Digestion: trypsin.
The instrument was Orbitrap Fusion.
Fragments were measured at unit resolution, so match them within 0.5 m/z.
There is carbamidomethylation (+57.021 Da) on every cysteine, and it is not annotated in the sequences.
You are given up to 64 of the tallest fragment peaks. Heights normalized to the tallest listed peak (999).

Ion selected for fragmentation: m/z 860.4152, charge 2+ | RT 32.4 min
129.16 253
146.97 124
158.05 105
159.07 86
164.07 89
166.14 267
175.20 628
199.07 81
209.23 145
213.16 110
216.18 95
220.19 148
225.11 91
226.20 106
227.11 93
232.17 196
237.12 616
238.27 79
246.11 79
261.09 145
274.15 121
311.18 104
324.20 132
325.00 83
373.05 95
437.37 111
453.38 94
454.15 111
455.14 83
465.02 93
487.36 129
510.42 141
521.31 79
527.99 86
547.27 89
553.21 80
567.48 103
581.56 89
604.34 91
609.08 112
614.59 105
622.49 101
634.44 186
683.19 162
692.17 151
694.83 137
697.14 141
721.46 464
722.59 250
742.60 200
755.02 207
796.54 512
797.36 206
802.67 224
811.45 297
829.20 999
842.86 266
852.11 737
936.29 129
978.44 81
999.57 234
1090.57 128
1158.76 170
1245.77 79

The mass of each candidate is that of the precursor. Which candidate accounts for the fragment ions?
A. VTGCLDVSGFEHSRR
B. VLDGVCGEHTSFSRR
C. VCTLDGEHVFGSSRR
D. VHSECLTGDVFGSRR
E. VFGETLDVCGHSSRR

D - VHSECLTGDVFGSRR.

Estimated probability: 99%
Peak annotations: {"y1-NH3": 158.05, "y1": 175.20, "a2": 209.23, "b2": 237.12, "b3": 324.20, "b4": 453.38, "y5-H2O": 604.34, "y5": 622.49, "y11++": 634.44, "y6": 721.46, "y6 isotope": 722.59, "y13++": 742.60, "b9": 999.57, "y10-NH3": 1090.57, "b11": 1245.77}